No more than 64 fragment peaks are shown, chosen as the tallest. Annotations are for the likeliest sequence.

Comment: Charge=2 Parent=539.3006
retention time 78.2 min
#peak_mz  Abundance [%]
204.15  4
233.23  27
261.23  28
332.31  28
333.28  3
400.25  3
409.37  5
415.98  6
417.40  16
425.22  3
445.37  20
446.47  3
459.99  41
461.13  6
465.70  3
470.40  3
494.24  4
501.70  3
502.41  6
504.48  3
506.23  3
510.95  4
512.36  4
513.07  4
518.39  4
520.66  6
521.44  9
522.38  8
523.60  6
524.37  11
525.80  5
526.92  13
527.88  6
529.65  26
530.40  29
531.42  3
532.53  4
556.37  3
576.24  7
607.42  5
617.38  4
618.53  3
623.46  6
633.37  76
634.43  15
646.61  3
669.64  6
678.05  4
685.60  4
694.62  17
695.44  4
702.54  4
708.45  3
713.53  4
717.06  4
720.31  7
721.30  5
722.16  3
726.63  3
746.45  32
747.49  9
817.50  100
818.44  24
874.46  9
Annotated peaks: y2 +GK at 204.15, y7 at 633.37, y8 +L at 746.45, y9 +A at 817.50, b2 +FL at 261.23, b3 +A at 332.31, b4 +L at 445.37, b5 +G at 502.41, b6 +D at 617.38, b9 +SAV at 874.46, a2 at 233.23, a4 at 417.40, parent-H2O^2 at 530.40, b4 iso1 at 446.47, y7 iso1 at 634.43, y8 iso1 at 747.49, y9 iso1 at 818.44
Leading candidate: FLALGDSAVGK (0.99)
Modified residues: none
Matched intensity: 60%
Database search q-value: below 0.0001
Source protein: small monomeric GTPase (A0A8W8MZS9)
Protein positions: 32-42

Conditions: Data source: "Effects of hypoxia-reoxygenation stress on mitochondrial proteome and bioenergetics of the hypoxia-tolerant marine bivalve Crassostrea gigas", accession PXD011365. Species: Magallana gigas. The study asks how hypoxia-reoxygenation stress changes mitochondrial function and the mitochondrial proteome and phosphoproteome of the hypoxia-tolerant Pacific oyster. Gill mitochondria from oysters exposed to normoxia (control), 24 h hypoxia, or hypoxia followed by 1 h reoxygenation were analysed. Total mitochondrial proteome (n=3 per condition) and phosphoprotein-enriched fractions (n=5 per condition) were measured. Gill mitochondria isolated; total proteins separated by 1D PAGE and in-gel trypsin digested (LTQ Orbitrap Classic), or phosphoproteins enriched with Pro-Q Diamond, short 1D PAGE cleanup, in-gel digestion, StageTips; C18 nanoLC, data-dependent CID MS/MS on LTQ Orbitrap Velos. Experimental condition: material: gill mitochondria; extract: phosphoprotein-enriched mitochondrial proteins. Peptides were produced with trypsin as the protease. Fragmented by CID. Expect fragment mass errors of up to 0.5 m/z.